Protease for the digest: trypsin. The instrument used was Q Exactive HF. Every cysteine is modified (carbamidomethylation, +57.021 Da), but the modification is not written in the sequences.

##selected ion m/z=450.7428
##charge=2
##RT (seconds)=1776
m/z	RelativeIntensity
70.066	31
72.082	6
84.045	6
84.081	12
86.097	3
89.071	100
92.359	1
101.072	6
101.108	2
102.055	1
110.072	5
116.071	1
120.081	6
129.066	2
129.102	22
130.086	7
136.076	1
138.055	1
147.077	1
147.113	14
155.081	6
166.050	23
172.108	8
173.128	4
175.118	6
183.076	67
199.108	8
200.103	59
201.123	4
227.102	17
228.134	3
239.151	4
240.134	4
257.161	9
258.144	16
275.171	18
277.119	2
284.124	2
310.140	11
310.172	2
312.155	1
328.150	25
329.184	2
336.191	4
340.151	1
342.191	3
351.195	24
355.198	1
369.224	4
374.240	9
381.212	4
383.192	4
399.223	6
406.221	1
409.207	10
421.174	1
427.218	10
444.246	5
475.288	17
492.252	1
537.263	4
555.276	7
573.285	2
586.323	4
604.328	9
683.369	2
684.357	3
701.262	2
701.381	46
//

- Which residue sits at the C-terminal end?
  That is lysine (K).

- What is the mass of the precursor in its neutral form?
  Mass (neutral) 899.471 Da, computed as (m/z − 1.00728) × 2.

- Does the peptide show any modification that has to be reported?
  No.

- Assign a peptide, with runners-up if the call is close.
  AQPETVQK
Confidence: 0.99

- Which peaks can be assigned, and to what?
  70.066: Imm-P | 72.082: Imm-V | 84.045: Imm-E-H2O | 84.081: Imm-K-NH3 | 101.072: Imm-Q | 101.108: Imm-K | 102.055: Imm-E | 129.102: y1-H2O | 130.086: y1-NH3 | 147.113: y1 | 172.108: a2 | 173.128: int TV-CO | 183.076: b2-NH3 | 199.108: int PE-CO | 200.103: b2 | 201.123: int TV | 227.102: int PE | 228.134: int VQ | 257.161: y2-H2O | 258.144: y2-NH3 | 275.171: y2 | 310.140: int PET-H2O | 328.150: int PET | 329.184: int TVQ | 342.191: y6-H2O++ | 351.195: y6++ | 374.240: y3 | 406.221: y7-H2O++ | 427.218: int PETV | 475.288: y4 | 555.276: int PETVQ | 586.323: y5-H2O | 604.328: y5 | 683.369: y6-H2O | 684.357: y6-NH3 | 701.381: y6

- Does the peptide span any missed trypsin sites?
  None.

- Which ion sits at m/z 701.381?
  m/z 701.381 is due to y6, that is, the last 6 residues (PETVQK), charge 1+.